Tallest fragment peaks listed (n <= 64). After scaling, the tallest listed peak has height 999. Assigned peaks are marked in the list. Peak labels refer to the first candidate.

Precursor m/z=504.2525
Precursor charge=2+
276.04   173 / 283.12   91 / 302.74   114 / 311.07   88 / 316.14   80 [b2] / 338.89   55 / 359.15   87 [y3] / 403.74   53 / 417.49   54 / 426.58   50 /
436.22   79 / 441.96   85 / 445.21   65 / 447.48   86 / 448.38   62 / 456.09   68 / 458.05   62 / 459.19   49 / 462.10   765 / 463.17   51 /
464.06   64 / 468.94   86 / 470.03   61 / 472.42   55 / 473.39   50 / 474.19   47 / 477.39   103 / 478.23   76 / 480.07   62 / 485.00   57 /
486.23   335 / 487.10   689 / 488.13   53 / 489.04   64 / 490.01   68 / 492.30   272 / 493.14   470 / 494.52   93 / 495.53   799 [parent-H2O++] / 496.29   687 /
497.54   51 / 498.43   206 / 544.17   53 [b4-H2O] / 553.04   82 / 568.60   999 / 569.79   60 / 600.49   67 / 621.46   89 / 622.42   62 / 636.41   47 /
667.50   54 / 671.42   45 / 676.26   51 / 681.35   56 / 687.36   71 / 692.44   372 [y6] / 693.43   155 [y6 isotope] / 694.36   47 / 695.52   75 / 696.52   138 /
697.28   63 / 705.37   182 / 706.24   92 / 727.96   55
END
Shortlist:
- WEVM[+15.9949]SALR [more likely than not]
Measured neutral mass: 1006.490 Da

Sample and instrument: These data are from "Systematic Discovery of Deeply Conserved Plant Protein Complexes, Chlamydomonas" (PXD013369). Species sampled: Chlamydomonas reinhardtii. The sample: run type: fraction series; strain: UTEX 2337 (cell wall-less); material: whole cells; extract: nuclear extract (CelLytic PN kit); method: size exclusion fractionation (BioSep-SEC-s4000), Orbitrap Fusion; fraction: 14. The peptides result from digestion with trypsin. Fragment masses are of low resolution, good to about 0.5 m/z.